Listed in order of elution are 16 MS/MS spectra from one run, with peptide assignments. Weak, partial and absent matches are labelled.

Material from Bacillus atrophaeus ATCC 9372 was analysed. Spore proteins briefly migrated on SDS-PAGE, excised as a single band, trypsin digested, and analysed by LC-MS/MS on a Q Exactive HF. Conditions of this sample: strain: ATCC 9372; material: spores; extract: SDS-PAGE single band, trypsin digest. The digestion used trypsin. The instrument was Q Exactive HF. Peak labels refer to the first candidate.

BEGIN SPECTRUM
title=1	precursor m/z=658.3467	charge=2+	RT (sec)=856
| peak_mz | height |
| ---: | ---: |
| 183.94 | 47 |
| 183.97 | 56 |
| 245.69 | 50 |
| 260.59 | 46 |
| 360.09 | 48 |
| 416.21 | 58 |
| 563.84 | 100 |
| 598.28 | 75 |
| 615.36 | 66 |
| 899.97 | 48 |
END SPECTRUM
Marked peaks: 615.36 y4; 416.21 y6++
Proposed peptides: {"IAGKDTDFHRR": "60%", "something else": "40%"}

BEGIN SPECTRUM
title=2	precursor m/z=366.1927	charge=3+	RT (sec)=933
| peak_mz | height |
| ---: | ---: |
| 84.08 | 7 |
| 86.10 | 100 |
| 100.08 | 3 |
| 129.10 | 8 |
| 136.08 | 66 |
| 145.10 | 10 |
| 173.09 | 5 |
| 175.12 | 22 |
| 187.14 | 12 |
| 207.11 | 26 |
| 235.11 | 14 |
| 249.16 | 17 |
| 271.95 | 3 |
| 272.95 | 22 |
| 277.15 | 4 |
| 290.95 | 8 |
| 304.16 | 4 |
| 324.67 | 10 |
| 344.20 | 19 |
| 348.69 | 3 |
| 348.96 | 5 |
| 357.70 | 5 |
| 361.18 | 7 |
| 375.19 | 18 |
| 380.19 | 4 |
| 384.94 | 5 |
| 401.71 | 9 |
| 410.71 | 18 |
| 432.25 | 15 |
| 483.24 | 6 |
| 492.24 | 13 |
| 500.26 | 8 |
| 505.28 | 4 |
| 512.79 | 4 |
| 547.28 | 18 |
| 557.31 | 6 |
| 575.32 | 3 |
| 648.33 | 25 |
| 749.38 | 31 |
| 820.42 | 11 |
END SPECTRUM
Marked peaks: 175.12 y1; 304.16 y2; 432.25 y3; 547.28 y4; 648.33 y5; 324.67 y5++; 749.38 y6; 375.19 y6++; 820.42 y7; 410.71 y7++; 492.24 y8++; 277.15 b2; 401.71 y7-H2O++; 483.24 y8-H2O++; 249.16 a2; 145.10 internal AT-CO; 173.09 internal AT; 207.11 internal YA-CO; 235.11 internal YA; 84.08 immonium K-NH3; 86.10 immonium L/I; 136.08 immonium Y
Proposed peptides: {"IYATTDKER": "99%"}
Modified residues: none
Bonds covered: 8 of 8
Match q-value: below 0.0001

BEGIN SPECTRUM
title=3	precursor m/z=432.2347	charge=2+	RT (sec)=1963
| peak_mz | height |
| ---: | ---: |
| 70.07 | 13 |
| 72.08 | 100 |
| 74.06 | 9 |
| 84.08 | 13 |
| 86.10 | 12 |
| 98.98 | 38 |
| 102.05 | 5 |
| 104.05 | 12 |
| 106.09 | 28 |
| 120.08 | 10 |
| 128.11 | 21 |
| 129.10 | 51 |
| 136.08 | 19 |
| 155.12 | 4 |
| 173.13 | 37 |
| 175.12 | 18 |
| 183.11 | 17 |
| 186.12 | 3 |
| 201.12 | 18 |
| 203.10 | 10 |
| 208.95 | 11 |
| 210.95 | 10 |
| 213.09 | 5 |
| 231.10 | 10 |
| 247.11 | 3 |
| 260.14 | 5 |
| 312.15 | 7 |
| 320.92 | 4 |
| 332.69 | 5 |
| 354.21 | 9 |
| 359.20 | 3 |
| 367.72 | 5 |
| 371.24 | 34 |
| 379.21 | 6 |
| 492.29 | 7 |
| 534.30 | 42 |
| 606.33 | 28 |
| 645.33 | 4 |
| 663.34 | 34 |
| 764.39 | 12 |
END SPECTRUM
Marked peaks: 175.12 y1; 371.24 y3; 534.30 y4; 663.34 y5; 764.39 y6; 201.12 b2; 354.21 y3-NH3; 645.33 y5-H2O; 183.11 b2-H2O; 312.15 b3-H2O; 173.13 a2; 203.10 internal TE-CO; 213.09 internal TE-H2O; 231.10 internal TE; 70.07 immonium P; 72.08 immonium V; 74.06 immonium T; 102.05 immonium E; 136.08 immonium Y
Proposed peptides: {"VTEYPVR": "99%"}
Modified residues: none
Bonds covered: 5 of 6
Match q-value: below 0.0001

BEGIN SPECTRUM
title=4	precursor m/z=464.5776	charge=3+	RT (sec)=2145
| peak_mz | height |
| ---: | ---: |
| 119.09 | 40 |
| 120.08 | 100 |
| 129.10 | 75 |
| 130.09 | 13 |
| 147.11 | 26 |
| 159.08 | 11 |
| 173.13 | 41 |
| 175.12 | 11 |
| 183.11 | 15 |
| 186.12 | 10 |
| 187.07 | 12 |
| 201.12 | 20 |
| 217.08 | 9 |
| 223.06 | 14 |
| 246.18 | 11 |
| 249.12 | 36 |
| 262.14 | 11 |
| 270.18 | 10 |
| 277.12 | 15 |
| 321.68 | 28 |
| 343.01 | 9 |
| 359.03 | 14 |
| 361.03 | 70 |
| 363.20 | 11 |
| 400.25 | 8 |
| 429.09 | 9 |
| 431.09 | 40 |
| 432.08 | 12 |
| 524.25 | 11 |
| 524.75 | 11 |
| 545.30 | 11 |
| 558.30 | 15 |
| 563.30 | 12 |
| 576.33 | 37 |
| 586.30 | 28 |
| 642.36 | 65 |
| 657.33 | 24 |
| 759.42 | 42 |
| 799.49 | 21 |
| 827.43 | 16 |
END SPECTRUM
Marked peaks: 147.11 y1; 262.14 y2; 563.30 y5; 759.42 y7; 558.30 y11++; 277.12 b2; 129.10 y1-H2O; 130.09 y1-NH3; 249.12 a2; 120.08 immonium F
Proposed peptides: {"FENGGKPVTSLDK": "90%"}
Modified residues: none
Bonds covered: 5 of 12
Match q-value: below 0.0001

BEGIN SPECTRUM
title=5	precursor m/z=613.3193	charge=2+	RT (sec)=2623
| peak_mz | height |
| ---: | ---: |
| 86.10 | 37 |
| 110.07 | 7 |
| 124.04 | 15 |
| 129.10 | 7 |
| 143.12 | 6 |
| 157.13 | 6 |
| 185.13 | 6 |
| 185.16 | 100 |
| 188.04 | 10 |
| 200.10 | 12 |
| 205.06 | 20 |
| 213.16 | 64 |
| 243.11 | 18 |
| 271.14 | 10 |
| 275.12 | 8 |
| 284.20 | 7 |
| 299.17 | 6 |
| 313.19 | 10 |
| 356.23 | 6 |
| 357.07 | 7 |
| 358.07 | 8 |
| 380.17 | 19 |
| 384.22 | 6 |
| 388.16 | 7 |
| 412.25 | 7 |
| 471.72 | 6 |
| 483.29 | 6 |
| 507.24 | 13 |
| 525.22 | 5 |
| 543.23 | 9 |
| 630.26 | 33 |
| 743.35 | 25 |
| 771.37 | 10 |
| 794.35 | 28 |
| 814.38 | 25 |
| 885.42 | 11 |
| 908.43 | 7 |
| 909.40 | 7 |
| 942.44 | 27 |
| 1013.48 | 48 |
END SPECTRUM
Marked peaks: 243.11 y2; 380.17 y3; 543.23 y4; 630.26 y5; 743.35 y6; 814.38 y7; 885.42 y8; 942.44 y9; 471.72 y9++; 1013.48 y10; 507.24 y10++; 213.16 b2; 284.20 b3; 412.25 b5; 483.29 b6; 525.22 y4-H2O; 185.16 a2; 157.13 internal LA-CO; 185.13 internal LA; 200.10 internal AGA; 271.14 internal AGAA; 275.12 internal HH; 313.19 internal LAGA; 388.16 internal SYH; 86.10 immonium L/I; 110.07 immonium H
Proposed peptides: {"VLAGAAISYHHS": "99%"}
Modified residues: none
Bonds covered: 9 of 11
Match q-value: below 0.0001

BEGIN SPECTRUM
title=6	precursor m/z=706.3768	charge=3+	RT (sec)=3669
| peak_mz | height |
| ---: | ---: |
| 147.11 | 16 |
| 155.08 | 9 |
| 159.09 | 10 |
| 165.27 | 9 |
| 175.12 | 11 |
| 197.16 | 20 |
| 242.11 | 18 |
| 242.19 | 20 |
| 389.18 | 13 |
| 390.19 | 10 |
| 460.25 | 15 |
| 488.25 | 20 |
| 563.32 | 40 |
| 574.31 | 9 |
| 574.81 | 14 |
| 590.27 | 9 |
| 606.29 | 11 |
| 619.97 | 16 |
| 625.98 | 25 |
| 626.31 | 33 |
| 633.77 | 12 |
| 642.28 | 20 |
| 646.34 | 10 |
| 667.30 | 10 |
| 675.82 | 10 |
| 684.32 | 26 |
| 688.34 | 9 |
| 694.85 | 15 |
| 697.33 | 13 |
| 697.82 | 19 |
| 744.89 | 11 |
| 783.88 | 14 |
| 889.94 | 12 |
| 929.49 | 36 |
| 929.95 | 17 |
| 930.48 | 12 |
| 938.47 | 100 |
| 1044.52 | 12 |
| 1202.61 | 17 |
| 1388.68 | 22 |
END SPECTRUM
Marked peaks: 147.11 y1; 563.32 y5; 1202.61 y11; 1388.68 y12; 694.85 y12++; 889.94 y16++; 938.47 y17++; 625.98 y17+++; 242.19 b2; 929.95 y17-NH3++; 242.11 internal PGS; 389.18 internal PGSF; 488.25 internal PGSFV; 159.09 immonium W; 626.31 y17+++ iso1
Proposed peptides: {"KIPGSFVWSADHTKPGVYK": "90%"}
Modified residues: none
Bonds covered: 6 of 18
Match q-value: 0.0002

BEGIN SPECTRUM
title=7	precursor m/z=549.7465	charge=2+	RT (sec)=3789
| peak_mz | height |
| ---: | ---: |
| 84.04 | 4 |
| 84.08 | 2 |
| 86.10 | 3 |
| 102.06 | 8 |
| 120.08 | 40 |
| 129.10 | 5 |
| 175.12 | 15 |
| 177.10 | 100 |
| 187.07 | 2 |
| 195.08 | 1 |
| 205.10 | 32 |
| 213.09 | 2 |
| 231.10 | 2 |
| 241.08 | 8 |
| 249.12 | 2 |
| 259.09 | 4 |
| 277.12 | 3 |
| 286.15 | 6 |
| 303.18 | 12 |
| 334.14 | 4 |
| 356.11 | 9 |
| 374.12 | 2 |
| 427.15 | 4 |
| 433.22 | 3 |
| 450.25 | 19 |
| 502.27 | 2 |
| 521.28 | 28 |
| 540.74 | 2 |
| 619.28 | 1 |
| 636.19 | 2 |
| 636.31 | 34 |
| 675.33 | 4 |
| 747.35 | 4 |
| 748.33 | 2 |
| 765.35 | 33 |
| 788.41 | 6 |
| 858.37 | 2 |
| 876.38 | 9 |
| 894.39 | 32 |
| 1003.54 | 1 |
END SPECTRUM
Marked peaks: 175.12 y1; 303.18 y2; 450.25 y3; 521.28 y4; 636.31 y5; 765.35 y6; 894.39 y7; 205.10 b2; 334.14 b3; 286.15 y2-NH3; 433.22 y3-NH3; 619.28 y5-NH3; 747.35 y6-H2O; 748.33 y6-NH3; 876.38 y7-H2O; 177.10 a2; 540.74 precursor-H2O++; 187.07 internal DA; 231.10 internal EE-CO; 241.08 internal EE-H2O; 249.12 internal FE-CO; 259.09 internal EE; 277.12 internal FE; 356.11 internal EED-H2O; 374.12 internal EED; 84.04 immonium E-H2O; 102.06 immonium E; 120.08 immonium F
Proposed peptides: {"GFEEDAFQR": "99%"}
Modified residues: none
Bonds covered: 7 of 8
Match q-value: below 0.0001

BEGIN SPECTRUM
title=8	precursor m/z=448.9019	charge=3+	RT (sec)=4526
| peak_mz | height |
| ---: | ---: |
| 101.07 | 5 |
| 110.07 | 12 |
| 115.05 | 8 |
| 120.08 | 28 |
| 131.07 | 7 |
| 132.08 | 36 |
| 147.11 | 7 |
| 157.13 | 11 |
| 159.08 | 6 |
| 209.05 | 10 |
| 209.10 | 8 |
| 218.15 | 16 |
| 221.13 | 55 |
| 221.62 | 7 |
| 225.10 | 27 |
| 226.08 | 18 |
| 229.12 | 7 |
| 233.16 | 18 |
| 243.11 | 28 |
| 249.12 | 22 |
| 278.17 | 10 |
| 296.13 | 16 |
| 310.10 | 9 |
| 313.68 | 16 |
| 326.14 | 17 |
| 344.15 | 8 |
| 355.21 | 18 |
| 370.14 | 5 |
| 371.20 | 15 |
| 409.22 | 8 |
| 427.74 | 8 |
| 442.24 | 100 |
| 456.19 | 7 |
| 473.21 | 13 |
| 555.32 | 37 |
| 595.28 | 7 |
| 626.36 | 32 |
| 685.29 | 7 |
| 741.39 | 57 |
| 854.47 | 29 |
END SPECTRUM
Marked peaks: 147.11 y1; 218.15 y2; 355.21 y3; 442.24 y4; 221.62 y4++; 555.32 y5; 278.17 y5++; 626.36 y6; 313.68 y6++; 741.39 y7; 371.20 y7++; 854.47 y8; 427.74 y8++; 243.11 b2; 344.15 b3; 225.10 b2-H2O; 226.08 b2-NH3; 326.14 b3-H2O; 473.21 b4-H2O; 209.10 internal HA; 221.13 internal TF-CO; 229.12 internal LD; 249.12 internal TF; 296.13 internal SHA; 409.22 internal AISH; 101.07 immonium Q; 110.07 immonium H; 120.08 immonium F
Proposed peptides: {"NQTFLDAISHAK": "99%"}
Modified residues: none
Bonds covered: 10 of 11
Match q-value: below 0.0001

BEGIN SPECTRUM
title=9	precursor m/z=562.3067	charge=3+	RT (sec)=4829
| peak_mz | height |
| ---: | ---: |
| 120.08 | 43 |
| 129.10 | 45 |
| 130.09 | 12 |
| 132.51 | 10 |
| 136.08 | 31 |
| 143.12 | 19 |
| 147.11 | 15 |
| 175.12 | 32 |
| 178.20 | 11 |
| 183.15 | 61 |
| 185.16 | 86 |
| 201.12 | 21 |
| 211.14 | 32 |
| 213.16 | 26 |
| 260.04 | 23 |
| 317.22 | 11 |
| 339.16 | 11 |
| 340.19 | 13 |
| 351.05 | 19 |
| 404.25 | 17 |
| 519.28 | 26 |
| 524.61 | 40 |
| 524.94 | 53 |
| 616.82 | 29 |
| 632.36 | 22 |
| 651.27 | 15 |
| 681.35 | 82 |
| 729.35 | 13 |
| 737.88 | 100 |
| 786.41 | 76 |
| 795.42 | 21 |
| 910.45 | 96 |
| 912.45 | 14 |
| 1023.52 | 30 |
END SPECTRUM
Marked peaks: 175.12 y1; 616.82 y10++; 681.35 y11++; 737.88 y12++; 786.41 y13++; 524.61 y13+++; 211.14 b2; 183.15 a2; 524.94 y13+++ iso1
Proposed peptides: {"LPLEESDRNIIVMR": "90%"}
Modified residues: none
Bonds covered: 5 of 13
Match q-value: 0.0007
Probable co-eluting peptide: VLDYIDSGIK (2+, m/z 561.81): 147.11 y1; 213.16 b2; 317.22 y3; 404.25 y4; 519.28 y5; 795.42 y7; 910.45 y8

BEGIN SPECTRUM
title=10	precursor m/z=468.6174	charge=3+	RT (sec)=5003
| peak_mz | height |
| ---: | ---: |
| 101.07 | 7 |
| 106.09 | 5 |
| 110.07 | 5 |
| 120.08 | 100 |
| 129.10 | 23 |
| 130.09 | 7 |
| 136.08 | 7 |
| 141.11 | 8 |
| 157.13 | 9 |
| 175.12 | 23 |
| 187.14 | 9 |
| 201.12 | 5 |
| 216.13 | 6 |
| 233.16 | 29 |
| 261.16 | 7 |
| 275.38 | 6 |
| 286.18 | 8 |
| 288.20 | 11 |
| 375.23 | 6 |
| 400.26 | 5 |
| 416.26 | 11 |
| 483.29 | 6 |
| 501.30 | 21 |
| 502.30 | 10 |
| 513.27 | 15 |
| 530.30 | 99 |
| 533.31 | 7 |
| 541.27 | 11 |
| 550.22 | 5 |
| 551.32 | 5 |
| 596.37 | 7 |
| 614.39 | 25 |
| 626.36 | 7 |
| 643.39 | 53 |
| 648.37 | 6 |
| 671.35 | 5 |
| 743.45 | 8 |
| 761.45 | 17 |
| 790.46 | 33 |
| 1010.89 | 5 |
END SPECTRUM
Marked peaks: 175.12 y1; 288.20 y2; 416.26 y3; 530.30 y4; 643.39 y5; 790.46 y6; 216.13 b2; 501.30 b5; 614.39 b6; 761.45 b7; 513.27 y4-NH3; 626.36 y5-NH3; 483.29 b5-H2O; 596.37 b6-H2O; 743.45 b7-H2O; 233.16 internal IF-CO; 261.16 internal IF; 286.18 internal TIA; 101.07 immonium Q; 120.08 immonium F
Proposed peptides: {"SKTIAIFINQIR": "98%"}
Modified residues: none
Bonds covered: 8 of 11
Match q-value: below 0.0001

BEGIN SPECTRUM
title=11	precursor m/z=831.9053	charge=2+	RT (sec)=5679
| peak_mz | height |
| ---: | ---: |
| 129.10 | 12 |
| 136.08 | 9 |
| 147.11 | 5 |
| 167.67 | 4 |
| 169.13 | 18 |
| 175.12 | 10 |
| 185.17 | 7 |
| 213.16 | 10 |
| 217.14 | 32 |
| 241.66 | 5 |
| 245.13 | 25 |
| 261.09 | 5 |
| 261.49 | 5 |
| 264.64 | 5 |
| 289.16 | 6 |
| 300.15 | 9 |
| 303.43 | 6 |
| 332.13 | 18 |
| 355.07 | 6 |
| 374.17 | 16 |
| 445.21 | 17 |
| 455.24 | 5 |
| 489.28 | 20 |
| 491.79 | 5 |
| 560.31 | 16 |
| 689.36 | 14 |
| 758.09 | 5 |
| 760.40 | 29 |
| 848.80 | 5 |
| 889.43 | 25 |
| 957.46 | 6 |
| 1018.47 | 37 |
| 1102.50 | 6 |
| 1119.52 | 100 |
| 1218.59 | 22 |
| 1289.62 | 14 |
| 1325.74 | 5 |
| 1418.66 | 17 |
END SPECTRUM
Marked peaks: 175.12 y1; 289.16 y2; 489.28 y4; 560.31 y5; 689.36 y6; 760.40 y7; 889.43 y8; 1018.47 y9; 1119.52 y10; 1218.59 y11; 1289.62 y12; 1418.66 y13; 245.13 b2; 374.17 b3; 445.21 b4; 1102.50 y10-NH3; 217.14 a2; 261.09 internal ME; 300.15 internal EAV; 332.13 internal MEA
Proposed peptides: {"LMEAVTEEAEASLNR": "99%"}
Modified residues: none
Bonds covered: 12 of 14
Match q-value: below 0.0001

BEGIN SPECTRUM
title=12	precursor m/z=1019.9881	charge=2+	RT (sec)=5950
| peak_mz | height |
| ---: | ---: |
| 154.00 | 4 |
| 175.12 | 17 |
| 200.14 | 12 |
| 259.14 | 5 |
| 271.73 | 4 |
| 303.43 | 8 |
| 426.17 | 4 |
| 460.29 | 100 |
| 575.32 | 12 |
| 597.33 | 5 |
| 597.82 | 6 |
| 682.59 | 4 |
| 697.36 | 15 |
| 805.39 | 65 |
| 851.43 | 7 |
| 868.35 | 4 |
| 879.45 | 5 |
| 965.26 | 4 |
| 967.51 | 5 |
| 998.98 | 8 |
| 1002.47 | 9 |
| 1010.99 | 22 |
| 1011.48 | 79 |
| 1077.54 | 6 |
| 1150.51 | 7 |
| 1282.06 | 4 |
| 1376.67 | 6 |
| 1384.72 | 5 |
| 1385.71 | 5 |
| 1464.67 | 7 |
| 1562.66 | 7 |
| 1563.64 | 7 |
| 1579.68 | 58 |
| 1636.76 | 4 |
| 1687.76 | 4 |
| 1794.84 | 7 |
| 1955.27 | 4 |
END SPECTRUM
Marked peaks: 175.12 y1; 460.29 y4; 575.32 y5; 851.43 y7; 597.33 y10++; 697.36 y12++; 805.39 y14++; 1464.67 b13; 1579.68 b14; 259.14 y2-NH3; 1077.54 y9-NH3; 1376.67 y12-NH3; 1794.84 y16-NH3; 1562.66 b14-NH3; 200.14 a2; 1010.99 precursor-H2O++; 1011.48 precursor-NH3++
Proposed peptides: {"NISDSEAEVSRFEDAITR": "90%"}
Modified residues: none
Bonds covered: 7 of 17
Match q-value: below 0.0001

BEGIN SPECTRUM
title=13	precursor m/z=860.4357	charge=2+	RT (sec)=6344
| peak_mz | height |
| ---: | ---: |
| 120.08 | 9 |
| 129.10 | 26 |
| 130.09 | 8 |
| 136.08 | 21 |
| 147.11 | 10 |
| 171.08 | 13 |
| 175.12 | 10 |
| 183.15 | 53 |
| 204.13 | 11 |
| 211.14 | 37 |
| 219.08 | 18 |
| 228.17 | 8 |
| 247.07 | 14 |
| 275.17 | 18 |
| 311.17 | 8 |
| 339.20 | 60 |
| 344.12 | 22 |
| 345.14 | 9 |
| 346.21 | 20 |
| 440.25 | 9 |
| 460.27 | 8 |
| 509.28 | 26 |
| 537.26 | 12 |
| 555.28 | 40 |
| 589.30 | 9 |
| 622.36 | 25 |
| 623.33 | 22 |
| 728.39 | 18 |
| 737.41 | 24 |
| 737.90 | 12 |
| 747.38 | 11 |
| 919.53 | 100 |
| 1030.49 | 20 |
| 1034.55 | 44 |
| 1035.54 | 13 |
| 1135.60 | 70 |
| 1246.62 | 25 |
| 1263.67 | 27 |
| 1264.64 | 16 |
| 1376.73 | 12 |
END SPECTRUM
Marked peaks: 147.11 y1; 204.13 y2; 275.17 y3; 346.21 y4; 509.28 y5; 622.36 y6; 919.53 y9; 460.27 y9++; 1034.55 y10; 1135.60 y11; 1263.67 y12; 1376.73 y13; 737.41 y14++; 247.07 b2; 344.12 b3; 129.10 y1-H2O; 130.09 y1-NH3; 1246.62 y12-NH3; 623.33 y12-H2O++; 728.39 y14-H2O++; 219.08 a2; 183.15 internal PL-CO; 211.14 internal PL; 339.20 internal PLQ; 345.14 internal QTD; 440.25 internal PLQT; 555.28 internal PLQTD; 136.08 immonium Y
Proposed peptides: {"DMPLQTDPTVLYAAGK": "99%"}
Modified residues: none
Bonds covered: 12 of 15
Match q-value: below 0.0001

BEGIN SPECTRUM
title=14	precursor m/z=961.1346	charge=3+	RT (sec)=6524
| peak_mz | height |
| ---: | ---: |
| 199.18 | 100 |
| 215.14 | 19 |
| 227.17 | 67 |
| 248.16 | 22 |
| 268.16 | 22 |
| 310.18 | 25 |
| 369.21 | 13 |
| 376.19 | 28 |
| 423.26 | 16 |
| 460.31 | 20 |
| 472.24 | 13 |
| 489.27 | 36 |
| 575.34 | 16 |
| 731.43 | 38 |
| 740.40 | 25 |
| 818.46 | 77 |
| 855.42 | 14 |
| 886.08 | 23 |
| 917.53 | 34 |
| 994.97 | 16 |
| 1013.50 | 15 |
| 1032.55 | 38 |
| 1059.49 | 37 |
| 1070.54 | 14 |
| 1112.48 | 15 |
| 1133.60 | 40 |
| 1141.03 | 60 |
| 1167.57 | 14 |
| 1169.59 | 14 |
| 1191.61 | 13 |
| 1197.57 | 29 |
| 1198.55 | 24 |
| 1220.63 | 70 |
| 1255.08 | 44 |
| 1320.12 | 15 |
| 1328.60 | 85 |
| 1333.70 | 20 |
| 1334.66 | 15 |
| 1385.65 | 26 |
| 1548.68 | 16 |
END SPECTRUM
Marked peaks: 248.16 y2; 460.31 y4; 575.34 y5; 731.43 y7; 818.46 y8; 917.53 y9; 1032.55 y10; 1133.60 y11; 1220.63 y12; 215.14 b2; 1548.68 b14; 268.16 b3-H2O; 369.21 b4-H2O
Proposed peptides: {"LTATYTGDDKDYGFLSTDVSGVDLVTK": "90%"}
Modified residues: none
Bonds covered: 11 of 26
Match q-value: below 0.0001

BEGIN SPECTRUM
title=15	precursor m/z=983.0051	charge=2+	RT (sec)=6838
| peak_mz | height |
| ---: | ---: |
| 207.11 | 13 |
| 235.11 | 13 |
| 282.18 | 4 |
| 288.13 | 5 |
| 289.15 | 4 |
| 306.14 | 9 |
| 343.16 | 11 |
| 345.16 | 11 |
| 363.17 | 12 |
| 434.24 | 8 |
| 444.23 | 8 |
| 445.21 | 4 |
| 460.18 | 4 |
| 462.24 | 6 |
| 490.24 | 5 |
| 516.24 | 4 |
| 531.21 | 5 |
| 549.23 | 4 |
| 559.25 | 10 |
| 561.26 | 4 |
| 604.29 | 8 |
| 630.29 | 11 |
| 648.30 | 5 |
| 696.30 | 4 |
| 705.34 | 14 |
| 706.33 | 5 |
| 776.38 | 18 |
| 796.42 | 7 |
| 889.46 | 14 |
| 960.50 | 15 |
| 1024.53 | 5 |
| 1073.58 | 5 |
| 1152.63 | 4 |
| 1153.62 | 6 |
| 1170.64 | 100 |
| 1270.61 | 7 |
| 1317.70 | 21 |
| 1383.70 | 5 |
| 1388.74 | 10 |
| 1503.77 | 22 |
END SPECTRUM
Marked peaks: 604.29 y5; 705.34 y6; 776.38 y7; 889.46 y8; 960.50 y9; 1073.58 y10; 1170.64 y11; 1317.70 y12; 1388.74 y13; 1503.77 y14; 235.11 b2; 306.14 b3; 363.17 b4; 648.30 b7; 1152.63 y11-H2O; 1153.62 y11-NH3; 288.13 b3-H2O; 345.16 b4-H2O; 444.23 b5-H2O; 559.25 b6-H2O; 630.29 b7-H2O; 207.11 a2; 282.18 internal PIA; 343.16 internal AGVD
Proposed peptides: {"SFAGVDAFPIALATNDVEK": "99%"}
Modified residues: none
Bonds covered: 13 of 18
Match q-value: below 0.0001

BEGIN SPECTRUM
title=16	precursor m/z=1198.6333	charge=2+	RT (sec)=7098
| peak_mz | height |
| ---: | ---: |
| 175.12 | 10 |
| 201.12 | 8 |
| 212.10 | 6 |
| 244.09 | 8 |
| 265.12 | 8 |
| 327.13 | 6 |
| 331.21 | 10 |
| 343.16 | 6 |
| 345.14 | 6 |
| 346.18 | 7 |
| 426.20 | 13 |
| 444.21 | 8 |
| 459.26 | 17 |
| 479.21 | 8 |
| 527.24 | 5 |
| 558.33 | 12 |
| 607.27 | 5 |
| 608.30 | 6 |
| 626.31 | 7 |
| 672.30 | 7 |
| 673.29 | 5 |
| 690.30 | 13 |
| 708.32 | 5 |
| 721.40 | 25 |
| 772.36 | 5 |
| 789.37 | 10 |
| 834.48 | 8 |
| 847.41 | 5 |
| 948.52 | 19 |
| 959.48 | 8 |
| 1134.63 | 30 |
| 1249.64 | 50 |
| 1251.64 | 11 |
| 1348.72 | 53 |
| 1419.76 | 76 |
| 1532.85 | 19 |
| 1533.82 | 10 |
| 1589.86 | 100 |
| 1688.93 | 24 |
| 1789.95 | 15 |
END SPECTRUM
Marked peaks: 175.12 y1; 331.21 y3; 459.26 y4; 558.33 y5; 721.40 y6; 834.48 y7; 948.52 y8; 1134.63 y10; 1249.64 y11; 1348.72 y12; 1419.76 y13; 1532.85 y14; 1589.86 y15; 1688.93 y16; 1789.95 y17; 265.12 b2; 479.21 b4; 607.27 b5; 708.32 b6; 346.18 b3-H2O; 690.30 b6-H2O; 789.37 b7-H2O; 959.48 b9-H2O; 201.12 internal TV; 244.09 internal DQ; 327.13 internal DQT-H2O; 343.16 internal VDQ; 345.14 internal DQT; 444.21 internal TVDQ
Proposed peptides: {"YTVDQTVGLAVDSVNIYVQGVR": "90%"}
Modified residues: none
Bonds covered: 17 of 21
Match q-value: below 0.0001